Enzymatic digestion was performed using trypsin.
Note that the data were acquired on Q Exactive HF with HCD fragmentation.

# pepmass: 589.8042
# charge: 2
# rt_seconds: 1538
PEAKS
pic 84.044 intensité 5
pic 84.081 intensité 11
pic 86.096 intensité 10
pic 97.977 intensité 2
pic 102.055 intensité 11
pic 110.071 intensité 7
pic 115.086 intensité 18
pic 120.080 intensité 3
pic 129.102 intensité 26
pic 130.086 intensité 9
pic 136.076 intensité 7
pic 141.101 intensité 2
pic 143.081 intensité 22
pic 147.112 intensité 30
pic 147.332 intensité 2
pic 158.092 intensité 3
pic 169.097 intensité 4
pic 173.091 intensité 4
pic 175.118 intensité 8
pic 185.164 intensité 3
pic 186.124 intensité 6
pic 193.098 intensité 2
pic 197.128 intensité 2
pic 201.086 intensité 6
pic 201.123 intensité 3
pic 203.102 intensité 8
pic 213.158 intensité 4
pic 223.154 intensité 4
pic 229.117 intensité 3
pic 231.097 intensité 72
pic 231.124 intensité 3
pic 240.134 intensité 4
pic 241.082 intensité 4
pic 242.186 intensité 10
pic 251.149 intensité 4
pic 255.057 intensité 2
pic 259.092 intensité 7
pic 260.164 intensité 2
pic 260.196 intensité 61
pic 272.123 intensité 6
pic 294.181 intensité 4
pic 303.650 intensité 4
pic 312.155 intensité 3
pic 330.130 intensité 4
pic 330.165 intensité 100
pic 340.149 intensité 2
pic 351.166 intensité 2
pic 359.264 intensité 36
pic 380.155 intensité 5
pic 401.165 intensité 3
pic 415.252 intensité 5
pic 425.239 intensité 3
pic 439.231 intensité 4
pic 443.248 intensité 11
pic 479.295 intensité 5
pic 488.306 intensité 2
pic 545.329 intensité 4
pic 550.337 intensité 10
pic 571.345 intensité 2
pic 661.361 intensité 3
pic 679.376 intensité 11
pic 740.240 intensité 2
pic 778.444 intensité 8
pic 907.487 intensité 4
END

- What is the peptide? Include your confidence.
  AAEEVEAK[+57.0215]FK
Assignment confidence: strong, 90%

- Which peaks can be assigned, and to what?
  y1 at 147.112, y1-H2O at 129.102, b2 at 143.081, a2 at 115.086, Imm-E at 102.055, Imm-K-NH3 at 84.081, y5 at 679.376, y4 at 550.337, y1-NH3 at 130.086, y6 at 778.444, b3 at 272.123, y3 at 479.295, Imm-E-H2O at 84.044, y2 at 294.181, y7 at 907.487, int AEE at 330.130, b4 at 401.165, Imm-F at 120.080, y5-H2O at 661.361